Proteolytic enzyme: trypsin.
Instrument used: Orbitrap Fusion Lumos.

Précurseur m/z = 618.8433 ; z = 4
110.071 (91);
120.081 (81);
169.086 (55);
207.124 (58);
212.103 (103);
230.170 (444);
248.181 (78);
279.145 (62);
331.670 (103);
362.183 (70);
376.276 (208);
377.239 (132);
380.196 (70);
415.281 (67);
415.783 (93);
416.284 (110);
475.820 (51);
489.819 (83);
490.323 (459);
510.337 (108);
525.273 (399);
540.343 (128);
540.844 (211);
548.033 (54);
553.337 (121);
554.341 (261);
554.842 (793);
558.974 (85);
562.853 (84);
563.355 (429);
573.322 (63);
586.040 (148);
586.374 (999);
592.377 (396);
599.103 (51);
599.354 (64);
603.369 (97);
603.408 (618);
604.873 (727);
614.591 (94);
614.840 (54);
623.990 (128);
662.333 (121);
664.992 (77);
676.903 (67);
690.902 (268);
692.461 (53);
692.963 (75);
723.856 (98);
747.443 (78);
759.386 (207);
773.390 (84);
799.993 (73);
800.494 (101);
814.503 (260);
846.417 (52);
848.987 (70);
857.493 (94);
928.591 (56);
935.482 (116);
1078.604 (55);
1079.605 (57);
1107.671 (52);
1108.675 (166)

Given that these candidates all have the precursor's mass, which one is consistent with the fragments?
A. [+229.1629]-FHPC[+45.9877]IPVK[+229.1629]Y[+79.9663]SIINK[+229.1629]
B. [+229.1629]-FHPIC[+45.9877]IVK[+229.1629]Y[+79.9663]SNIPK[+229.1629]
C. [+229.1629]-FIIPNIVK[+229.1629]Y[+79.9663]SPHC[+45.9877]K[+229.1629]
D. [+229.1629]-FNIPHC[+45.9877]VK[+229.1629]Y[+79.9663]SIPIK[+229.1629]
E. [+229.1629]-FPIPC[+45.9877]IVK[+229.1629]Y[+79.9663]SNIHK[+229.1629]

C, [+229.1629]-FIIPNIVK[+229.1629]Y[+79.9663]SPHC[+45.9877]K[+229.1629].

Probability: 98%
Matched peaks: 110.071 -> imm. H, 120.081 -> imm. F, 230.170 -> intact tag, 331.670 -> y3++, 376.276 -> y1, 377.239 -> b1, 380.196 -> y4++, 490.323 -> b2, 525.273 -> y2, 603.408 -> b3, 614.591 -> parent-NH3++++, 614.840 -> parent-NH3++++ M+1, 623.990 -> y11+++, 662.333 -> y3, 692.461 -> b8++, 692.963 -> b8++ M+1, 723.856 -> y7++, 759.386 -> y4, 773.390 -> y8++, 814.503 -> b5, 846.417 -> y5, 857.493 -> b10++, 935.482 -> y11++